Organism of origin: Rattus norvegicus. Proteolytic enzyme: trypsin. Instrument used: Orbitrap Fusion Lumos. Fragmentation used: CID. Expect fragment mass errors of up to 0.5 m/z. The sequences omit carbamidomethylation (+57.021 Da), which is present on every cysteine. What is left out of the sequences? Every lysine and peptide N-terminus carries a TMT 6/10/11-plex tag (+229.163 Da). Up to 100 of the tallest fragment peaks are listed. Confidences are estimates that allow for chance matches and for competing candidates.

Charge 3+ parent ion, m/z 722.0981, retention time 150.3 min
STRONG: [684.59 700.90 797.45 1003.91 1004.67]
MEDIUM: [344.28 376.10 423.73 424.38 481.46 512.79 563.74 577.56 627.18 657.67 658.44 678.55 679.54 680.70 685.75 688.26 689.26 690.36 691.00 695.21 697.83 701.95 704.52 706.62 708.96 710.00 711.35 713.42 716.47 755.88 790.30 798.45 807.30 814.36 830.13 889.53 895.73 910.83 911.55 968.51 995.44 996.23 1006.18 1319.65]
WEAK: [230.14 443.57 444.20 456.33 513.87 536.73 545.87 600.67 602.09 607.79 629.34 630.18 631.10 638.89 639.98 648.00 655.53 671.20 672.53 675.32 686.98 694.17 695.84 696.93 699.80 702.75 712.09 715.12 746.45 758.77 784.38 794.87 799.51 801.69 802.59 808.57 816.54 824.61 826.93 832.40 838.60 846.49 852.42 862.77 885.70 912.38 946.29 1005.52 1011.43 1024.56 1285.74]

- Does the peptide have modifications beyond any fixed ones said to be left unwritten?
  No, none to report.

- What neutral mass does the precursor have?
  2163.272 Da; that is (m/z − 1.00728) times 3.

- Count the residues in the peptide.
  Number of residues: 15.

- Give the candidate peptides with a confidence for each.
  NPLKLEVDPNIQAVR (99%)

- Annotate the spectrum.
  344.28 -> b1, 577.56 -> b6^2+, 684.59 -> b8^2+, 716.47 -> precursor-18^3+, 790.30 -> b10^2+, 797.45 -> y7, 798.45 -> y7 iso1, 910.83 -> b12^2+ or y14^2+, 911.55 -> b4, 995.44 -> b14^2+, 1011.43 -> y9, 1024.56 -> b5

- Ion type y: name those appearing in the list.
  y7 and y9.

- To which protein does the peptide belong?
  Keratin, type II cytoskeletal 8 (Krt8, Q10758), residues 74 to 88; the same sequence is also encoded elsewhere (other genes: 1).

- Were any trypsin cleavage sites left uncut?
  After K4; 1 in total.